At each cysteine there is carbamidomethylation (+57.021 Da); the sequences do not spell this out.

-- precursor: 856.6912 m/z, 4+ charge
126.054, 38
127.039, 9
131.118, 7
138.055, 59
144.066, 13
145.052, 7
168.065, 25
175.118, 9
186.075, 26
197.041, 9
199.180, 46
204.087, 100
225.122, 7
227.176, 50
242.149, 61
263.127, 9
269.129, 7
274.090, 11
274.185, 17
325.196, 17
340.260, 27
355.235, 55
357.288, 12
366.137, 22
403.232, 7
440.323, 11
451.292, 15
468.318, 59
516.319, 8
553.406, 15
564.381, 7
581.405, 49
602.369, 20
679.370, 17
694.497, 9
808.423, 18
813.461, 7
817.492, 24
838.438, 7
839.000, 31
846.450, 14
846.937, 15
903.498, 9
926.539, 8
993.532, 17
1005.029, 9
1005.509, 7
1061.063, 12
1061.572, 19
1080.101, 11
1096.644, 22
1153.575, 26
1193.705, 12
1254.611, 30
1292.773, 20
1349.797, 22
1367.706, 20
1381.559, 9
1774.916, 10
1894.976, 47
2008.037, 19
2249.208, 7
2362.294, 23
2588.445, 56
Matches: no reliable match
Observed mass: 3422.736 Da

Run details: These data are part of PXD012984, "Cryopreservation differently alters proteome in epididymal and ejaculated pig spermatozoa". The biological material was derived from Sus scrofa domesticus. Experimental condition: material: spermatozoa. The digesting enzyme was trypsin. MS used: TripleTOF 5600.